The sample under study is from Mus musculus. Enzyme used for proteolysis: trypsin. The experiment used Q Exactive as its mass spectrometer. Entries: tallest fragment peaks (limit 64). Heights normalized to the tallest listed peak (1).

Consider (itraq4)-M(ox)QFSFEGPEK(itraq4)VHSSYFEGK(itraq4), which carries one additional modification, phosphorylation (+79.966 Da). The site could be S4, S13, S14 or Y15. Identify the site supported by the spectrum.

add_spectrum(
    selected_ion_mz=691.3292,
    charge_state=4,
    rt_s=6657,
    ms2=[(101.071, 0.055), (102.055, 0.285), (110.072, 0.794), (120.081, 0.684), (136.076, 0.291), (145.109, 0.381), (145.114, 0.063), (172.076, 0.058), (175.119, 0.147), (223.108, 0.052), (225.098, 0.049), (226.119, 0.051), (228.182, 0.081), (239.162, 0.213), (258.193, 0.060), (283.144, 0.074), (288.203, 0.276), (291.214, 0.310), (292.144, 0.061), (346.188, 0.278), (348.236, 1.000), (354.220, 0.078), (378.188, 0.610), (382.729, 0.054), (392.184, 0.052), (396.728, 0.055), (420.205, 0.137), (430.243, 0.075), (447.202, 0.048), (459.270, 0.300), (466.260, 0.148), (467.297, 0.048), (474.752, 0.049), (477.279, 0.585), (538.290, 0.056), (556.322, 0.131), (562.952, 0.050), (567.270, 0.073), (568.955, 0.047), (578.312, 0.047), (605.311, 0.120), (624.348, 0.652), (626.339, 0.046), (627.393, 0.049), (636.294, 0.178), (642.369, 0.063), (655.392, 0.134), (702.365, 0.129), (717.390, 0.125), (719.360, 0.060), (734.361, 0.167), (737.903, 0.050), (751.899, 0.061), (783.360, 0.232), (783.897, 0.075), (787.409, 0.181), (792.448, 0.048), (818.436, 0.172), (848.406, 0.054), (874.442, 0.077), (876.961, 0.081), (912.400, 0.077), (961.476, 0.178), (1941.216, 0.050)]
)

S4 is the modified position, so the peptide reads (itraq4)-M(ox)QFS(ph)FEGPEK(itraq4)VHSSYFEGK(itraq4). The signal assigned to y13++ at 876.961 and y7 at 961.476 is compatible with S4 and not with S13. The observation of y6 at 874.442, y13++ at 876.961 and y7 at 961.476 is consistent with S4 and inconsistent with S14. Judged by y5 at 787.409, y13++ at 876.961 and y7 at 961.476, the fit is to S4 and not to Y15.

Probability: 0.99
Explained peaks: 291.214 y1 +K(itraq4) | 348.236 y2 +G | 477.279 y3 +E | 624.348 y4 +F | 787.409 y5 +Y | 874.442 y6 +S | 961.476 y7 +S | 876.961 y13++ | 292.144 b1 +(itraq4)-M(ox) | 420.205 b2 +Q | 567.270 b3 +F | 783.360 b10++ | 459.270 y3-H2O | 636.294 b4-H3PO4 | 912.400 b6-H3PO4 | 734.361 b10-H3PO4++ | 783.897 b11-H3PO4++ | 225.098 int(HS) | 556.322 int(GPEK(itraq4)) | 101.071 imm Q | 102.055 imm E | 110.072 imm H | 120.081 imm F | 136.076 imm Y | 145.109 whole tag